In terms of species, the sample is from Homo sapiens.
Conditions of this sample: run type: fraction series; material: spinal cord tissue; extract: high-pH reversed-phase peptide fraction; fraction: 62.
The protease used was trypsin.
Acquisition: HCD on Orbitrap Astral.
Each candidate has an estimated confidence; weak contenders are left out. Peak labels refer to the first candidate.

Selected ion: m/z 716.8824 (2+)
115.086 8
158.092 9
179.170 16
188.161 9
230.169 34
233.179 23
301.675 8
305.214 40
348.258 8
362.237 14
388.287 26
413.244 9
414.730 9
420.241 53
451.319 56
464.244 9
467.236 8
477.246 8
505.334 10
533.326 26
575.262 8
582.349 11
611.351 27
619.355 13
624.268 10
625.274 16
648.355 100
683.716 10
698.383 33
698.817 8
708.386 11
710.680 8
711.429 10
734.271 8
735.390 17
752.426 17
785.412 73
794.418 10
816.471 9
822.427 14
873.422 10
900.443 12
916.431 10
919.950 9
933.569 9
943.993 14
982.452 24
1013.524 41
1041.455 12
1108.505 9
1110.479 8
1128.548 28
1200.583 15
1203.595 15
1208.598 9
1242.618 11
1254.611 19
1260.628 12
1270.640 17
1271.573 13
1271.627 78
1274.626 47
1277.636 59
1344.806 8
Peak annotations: 451.32 y1, 611.35 y2, 698.38 y3, 785.41 y4, 900.44 y5, 1013.52 y6, 420.24 b1, 533.33 b2, 648.36 b3, 735.39 b4, 822.43 b5, 982.45 b6, 505.33 a2, 794.42 a5, 305.21 tag ion
Sequences that fit: {"[+304.2071]-DLDSSC[+57.0215]K[+304.2071]": "99%"}
Modified residues: a TMTpro tag on the N-terminus, carbamidomethylation on C6 and a TMTpro tag on K7 | Molecular formula: C47[13C]14H103N11[15N]4O21S | Calculated mass: 1431.7525 Da | Intensity explained: 42% | Protein match: Stress-induced-phosphoprotein 1 (STIP1, P31948) | Measured neutral mass: 1431.750 Da | Termini: one end was not made by the enzyme | Residues the ladder does not order: none